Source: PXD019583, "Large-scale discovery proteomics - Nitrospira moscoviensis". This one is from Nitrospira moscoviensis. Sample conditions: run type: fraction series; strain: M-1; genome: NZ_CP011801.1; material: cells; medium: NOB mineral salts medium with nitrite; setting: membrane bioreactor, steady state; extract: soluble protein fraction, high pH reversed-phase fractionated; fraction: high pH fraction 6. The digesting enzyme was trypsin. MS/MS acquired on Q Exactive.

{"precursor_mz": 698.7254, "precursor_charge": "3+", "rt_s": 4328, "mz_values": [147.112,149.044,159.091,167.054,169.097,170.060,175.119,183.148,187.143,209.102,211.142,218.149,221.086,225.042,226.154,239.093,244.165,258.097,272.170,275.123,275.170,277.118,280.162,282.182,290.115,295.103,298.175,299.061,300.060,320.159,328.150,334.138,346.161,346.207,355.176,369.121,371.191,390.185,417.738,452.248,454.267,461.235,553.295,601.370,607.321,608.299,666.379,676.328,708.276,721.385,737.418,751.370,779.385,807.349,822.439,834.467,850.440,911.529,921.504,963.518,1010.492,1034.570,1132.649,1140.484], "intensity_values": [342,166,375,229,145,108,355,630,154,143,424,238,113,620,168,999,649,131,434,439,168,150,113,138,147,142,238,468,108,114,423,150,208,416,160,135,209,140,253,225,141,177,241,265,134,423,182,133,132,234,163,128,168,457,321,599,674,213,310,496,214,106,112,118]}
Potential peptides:
- VGAELHTAALPLSPALTAYAK (90%)
Backbone bonds with an ion: 11 of 20
Organism: Nitrospira moscoviensis
Neutral mass: 2093.154 Da
Order taken from the database: V1-H6, T7-A9, P11-L12, A18-Y19
Annotated peaks: [(147.112, "y1"), (218.149, "y2"), (280.162, "PLS-H2O internal"), (282.182, "ALP internal"), (298.175, "PLS internal"), (371.191, "GAEL internal"), (417.738, "y8++"), (452.248, "y4"), (454.267, "PALTA internal"), (553.295, "y5"), (607.321, "b6"), (666.379, "y6"), (737.418, "y7"), (822.439, "a9"), (834.467, "y8"), (850.440, "b9"), (921.504, "y9"), (963.518, "b10")]